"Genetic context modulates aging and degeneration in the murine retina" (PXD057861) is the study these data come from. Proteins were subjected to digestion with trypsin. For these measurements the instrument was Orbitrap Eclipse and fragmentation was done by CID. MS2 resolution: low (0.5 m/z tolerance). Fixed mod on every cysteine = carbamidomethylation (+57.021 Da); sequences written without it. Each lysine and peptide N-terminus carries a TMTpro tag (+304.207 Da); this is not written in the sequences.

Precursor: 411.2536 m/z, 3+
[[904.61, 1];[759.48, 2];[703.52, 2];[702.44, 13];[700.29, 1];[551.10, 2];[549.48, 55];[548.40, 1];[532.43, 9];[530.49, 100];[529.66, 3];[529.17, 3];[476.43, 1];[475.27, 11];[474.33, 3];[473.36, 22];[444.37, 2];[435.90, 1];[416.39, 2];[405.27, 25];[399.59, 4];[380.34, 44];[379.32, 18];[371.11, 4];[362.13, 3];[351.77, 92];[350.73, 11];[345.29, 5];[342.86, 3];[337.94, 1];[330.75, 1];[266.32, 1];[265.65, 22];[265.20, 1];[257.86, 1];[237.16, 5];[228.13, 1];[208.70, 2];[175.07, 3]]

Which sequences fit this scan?
VGAAVGGAGLR
Assignment confidence: 99%
Close rivals: -

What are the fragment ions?
| m/z | ion |
|---|---|
| 175.07 | y1 |
| 345.29 | y3 |
| 473.36 | y5 |
| 237.16 | y5^2 |
| 530.49 | y6 |
| 265.65 | y6^2 |
| 350.73 | y8^2 |
| 532.43 | b3 |
| 702.44 | b5 |
| 351.77 | b5^2 |
| 380.34 | b6^2 |
| 529.66 | b10^2 |
| 342.86 | b5-18^2 |
| 405.27 | parent-18^3 |
| 474.33 | y5 isotope |
| 703.52 | b5 isotope |

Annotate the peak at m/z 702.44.
m/z: 702.44 | Ion: b5 | Description: the first 5 residues (VGAAV), charge 1+